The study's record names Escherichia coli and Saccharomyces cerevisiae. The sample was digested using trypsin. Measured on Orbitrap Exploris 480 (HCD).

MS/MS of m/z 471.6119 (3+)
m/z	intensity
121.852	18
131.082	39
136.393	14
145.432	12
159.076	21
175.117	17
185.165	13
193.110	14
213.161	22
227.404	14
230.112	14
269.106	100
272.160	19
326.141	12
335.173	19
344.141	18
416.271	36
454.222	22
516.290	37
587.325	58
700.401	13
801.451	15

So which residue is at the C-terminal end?
R, arginine.

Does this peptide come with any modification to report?
No, none to report.

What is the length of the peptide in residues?
The peptide is 14 residues long.

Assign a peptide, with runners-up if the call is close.
SALVIQTLANGAVR [secure]

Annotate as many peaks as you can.
y1 = 175.117 | y5 = 516.290 | y6 = 587.325 | y7 = 700.401 | y8 = 801.451 | b2 = 159.076 | b3 = 272.160 | y4-NH3++ = 193.110 | a2 = 131.082 | int. LV-CO = 185.165 | int. LV = 213.161 | int. QT = 230.112

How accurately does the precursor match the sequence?
Theoretical m/z 471.6122; mass error -0.6 ppm.

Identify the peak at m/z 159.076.
At m/z 159.076 the ion is b2, which denotes the first 2 residues (SA), charge 1+.